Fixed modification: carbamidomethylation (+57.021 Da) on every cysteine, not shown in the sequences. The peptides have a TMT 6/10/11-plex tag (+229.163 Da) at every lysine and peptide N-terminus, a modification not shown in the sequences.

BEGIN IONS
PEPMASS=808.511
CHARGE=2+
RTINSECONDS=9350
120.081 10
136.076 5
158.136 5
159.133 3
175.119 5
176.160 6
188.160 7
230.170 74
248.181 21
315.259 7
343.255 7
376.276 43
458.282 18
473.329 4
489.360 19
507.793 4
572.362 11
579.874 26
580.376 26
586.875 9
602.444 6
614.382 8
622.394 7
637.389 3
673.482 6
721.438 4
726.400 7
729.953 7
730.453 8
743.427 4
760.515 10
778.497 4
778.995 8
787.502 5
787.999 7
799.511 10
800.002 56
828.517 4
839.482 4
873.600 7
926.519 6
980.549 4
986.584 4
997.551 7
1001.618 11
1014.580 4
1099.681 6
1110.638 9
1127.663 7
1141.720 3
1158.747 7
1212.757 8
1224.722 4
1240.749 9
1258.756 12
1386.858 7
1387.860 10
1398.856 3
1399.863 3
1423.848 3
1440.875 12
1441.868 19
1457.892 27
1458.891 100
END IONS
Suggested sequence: IDREISAILK (high)
Modifications: only the fixed ones | Formula: C67[13C]8H132N16[15N]2O20 | Bond coverage: 9 of 9 | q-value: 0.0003 | From protein: Carboxymethylenebutenolidase homolog (CMBL, Q96DG6) | Location: 106-115 | Species: Homo sapiens | Precursor neutral mass: 1615.007 Da | Order not shown by the fragments: none
Explained peaks: 230.170 = whole tag; 315.259 = a1; 343.255 = b1; 376.276 = y1; 458.282 = b2; 489.360 = y2; 507.793 = b7 2+; 579.874 = y8 2+; 580.376 = y8 2+ 13C; 602.444 = y3; 614.382 = b3; 637.389 = y9 2+; 673.482 = y4; 726.400 = b4-NH3; 743.427 = b4; 760.515 = y5; 799.511 = prec-H2O 2+; 800.002 = prec-NH3 2+; 839.482 = b5-NH3; 873.600 = y6; 926.519 = b6-NH3; 986.584 = a7; 997.551 = b7-NH3; 1014.580 = b7; 1110.638 = b8-NH3; 1127.663 = b8; 1141.720 = y8-NH3; 1158.747 = y8; 1212.757 = a9; 1240.749 = b9

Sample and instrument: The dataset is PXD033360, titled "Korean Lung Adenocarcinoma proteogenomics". Taxon: Homo sapiens. Experimental condition: material: lung tissue; clinical group: never-smoker lung adenocarcinoma without EGFR or ALK alteration; extract: tryptic peptides, high-pH reversed-phase fraction, global proteome; fraction: 11. Digestion enzyme: trypsin. Measured on Q Exactive (HCD).